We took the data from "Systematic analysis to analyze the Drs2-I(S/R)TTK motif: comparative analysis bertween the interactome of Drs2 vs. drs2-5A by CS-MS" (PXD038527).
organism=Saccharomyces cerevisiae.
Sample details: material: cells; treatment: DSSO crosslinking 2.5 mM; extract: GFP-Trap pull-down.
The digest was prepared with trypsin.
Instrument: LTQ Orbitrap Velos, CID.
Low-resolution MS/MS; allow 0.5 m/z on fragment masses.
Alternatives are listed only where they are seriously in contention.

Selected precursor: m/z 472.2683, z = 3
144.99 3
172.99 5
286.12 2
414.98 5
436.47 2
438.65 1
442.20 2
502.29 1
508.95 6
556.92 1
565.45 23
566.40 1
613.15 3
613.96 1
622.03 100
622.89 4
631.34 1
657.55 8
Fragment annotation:
508.95  y8++
565.45  y9++ +L
622.03  y10++ +L
414.98  y10+++
657.55  y11++ +A
172.99  b2 +TA
144.99  a2
Candidates, best first:
  TALLKEQELQNK - confident
Mods: none
Calculated monoisotopic mass: 1413.7827 Da
Error: +0.2 ppm
Protein match: GPN-loop GTPase 2 (GPN2, Q08726)
Position in protein: 309-320
Observed mass: 1413.783 Da